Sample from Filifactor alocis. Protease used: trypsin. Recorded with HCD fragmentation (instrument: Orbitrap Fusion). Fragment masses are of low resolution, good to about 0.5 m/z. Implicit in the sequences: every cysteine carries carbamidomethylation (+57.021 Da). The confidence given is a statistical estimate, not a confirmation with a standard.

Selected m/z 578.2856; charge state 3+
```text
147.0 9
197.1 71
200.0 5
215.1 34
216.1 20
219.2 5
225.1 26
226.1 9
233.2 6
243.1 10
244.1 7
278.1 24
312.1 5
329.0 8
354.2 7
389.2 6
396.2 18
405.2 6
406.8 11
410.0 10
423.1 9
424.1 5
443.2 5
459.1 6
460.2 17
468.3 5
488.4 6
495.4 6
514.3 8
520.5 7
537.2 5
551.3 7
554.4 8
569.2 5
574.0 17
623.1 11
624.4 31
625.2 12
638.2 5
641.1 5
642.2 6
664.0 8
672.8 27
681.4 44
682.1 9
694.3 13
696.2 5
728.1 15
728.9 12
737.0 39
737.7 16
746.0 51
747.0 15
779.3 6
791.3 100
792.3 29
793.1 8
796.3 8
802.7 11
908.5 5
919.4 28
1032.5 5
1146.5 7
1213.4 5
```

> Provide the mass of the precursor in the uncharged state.
1731.835 Da; that is (m/z − 1.00728) times 3.

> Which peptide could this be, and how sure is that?
ELENTNIKPATDEMK
Assignment confidence: 99%
Close rivals: none

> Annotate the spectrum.
791.3 (y7) | 746.0 (y13^2) | 681.4 (y12^2) | 737.0 (y13-H2O^2) | 215.1 (a2) | 624.4 (y11^2) | 792.3 (y7 iso1) | 919.4 (y8) | 672.8 (y12-NH3^2 or y12-H2O^2) | 225.1 (b2-H2O) | 278.1 (y2) | 396.2 (y7^2) | 460.2 (y8^2) | 574.0 (y10^2) | 728.1 (b13^2) | 694.3 (y6) | 623.1 (y5) | 802.7 (y14^2) | 243.1 (b2) | 147.0 (y1) | 664.0 (b12^2) | 796.3 (b7-H2O) | 354.2 (b3-H2O) | 520.5 (b9^2) | 1146.5 (y10) | 389.2 (y3-H2O) | 312.1 (y5^2) | 1032.5 (y9) | 569.2 (b5-H2O)

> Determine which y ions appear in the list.
y1, y2, y5, y6, y7, y8, y9, y10, y11, y12, y13 and y14.